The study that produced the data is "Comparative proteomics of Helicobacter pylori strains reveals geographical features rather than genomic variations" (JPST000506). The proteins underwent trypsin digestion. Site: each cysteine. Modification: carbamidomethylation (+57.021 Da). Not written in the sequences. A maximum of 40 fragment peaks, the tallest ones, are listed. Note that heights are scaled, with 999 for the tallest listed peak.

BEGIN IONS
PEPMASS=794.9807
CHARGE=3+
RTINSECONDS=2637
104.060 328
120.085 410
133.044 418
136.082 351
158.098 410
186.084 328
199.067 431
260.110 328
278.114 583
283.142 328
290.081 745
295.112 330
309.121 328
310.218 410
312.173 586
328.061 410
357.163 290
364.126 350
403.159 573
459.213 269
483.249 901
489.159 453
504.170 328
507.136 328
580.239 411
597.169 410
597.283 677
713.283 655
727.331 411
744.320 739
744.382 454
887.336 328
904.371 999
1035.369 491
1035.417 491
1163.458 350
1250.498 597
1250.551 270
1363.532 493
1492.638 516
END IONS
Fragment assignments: 312.173 y(2) +HR | 483.249 y(5) +GGG | 597.283 y(6) +N | 744.382 y(7) +F | 904.371 y(8) +C | 1035.417 y(9) +M | 1163.458 y(10) +Q | 1250.498 y(11) +S | 1492.638 y(13) +EL | 186.084 b(2) +AN | 357.163 b(4) +GN | 580.239 y(6)-17 | 727.331 y(7)-17 | 887.336 y(8)-17 | 713.283 b(7)-18 | 158.098 a(2) | 290.081 int CE | 403.159 int CEL | 504.170 int DVCE | 133.044 immonium C(cam)
ID: ANGNCDVCELSQMCFNGGGHR
Assignment confidence: 0.99
Modifications: only the fixed ones; Chemical formula: C92H143N33O34S4; Theoretical neutral mass: 2381.9358 Da; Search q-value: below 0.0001; Observed mass: 2381.920 Da; Stretches of unproven order: A1-N2, G3-N4, C5-C8, E9-L10, H20-R21